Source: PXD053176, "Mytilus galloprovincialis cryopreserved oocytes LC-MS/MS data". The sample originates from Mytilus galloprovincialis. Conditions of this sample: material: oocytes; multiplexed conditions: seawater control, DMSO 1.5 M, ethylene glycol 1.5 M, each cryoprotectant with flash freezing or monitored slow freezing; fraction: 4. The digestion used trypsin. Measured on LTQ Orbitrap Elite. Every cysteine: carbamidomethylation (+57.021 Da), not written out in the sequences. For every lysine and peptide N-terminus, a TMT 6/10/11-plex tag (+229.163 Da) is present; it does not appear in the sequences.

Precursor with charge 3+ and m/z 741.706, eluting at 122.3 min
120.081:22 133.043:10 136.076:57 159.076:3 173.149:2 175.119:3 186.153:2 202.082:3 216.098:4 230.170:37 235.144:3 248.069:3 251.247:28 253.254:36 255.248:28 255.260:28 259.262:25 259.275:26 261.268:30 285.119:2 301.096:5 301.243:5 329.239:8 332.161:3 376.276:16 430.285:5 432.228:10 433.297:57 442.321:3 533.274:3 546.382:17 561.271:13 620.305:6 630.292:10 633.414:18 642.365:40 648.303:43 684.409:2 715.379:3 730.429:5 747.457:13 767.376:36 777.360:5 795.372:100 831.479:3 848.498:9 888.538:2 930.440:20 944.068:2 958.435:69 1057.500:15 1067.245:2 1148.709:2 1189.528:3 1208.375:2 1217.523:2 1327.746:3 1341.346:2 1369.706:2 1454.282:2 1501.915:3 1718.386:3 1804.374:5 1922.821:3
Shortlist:
1. SDESFYVCSATNSIGK | 99%
PTMs: only the fixed ones
Theoretical neutral mass: 2222.0931 Da
Intensity explained: 65%
Bond coverage: 12 of 15
From protein: Hemicentin (MGAL_10B047027, A0A8B6FU41)
Protein positions: 1212-1227
Observed mass: 2222.096 Da
Cleavage: one end was not made by the enzyme
Order taken from the database: S1-D2, C8-A10
Fragment matches:
120.08: Imm-F
133.04: Imm-C(cam)
136.08: Imm-Y
159.08: int. SA
202.08: int. NS
216.10: int. TN
230.17: whole tag
248.07: int. CS
376.28: y1
432.23: b2
433.30: y2
533.27: a3
546.38: y3
561.27: b3
620.31: a4
630.29: b4-H2O
633.41: y4
648.30: b4
730.43: y5-NH3
747.46: y5
767.38: a5
777.36: b5-H2O
795.37: b5
831.48: y6-NH3
848.50: y6
930.44: a6
958.44: b6
1057.50: b7